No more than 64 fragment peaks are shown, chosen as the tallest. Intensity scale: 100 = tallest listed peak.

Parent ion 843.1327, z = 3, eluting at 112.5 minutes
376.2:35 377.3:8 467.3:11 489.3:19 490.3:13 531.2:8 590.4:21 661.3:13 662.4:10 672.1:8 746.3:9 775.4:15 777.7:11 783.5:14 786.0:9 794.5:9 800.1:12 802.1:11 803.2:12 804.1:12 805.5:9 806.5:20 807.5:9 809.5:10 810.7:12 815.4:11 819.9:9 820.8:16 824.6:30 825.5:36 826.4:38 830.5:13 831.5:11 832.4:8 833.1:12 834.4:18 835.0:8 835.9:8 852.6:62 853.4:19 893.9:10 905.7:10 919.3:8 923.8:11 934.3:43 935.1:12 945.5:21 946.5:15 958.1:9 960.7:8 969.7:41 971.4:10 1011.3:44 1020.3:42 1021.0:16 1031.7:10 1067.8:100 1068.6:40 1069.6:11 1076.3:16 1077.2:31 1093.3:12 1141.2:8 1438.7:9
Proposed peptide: [+229.1629]-TSIMLGLGETDEQVYATLK[+229.1629]
Reliability: 0.99
Formula: C106[13C]8H189N23[15N]2O36S
Mass error: +4.2 ppm
Matched intensity: 46%
Order not fixed by the main ion series: T1-I3, M4-L5, G6-L7, G8-Q13
What each peak is:
376.2  y1
377.3  y1 iso1
489.3  y2
531.2  b3
590.4  y3
661.3  y4
775.4  b5
803.2  b13²⁺
824.6  y5
852.6  b14²⁺
934.3  b15²⁺
945.5  b7
946.5  b7 iso1
969.7  b16²⁺
1011.3  b17-H2O²⁺
1020.3  b17²⁺
1067.8  b18-H2O²⁺

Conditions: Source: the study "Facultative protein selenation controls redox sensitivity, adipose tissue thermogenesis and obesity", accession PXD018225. Sample from Mus musculus. The protease here was trypsin. Data were collected with CID fragmentation on LTQ Orbitrap Velos. Low-resolution MS/MS; allow 0.5 m/z on fragment masses.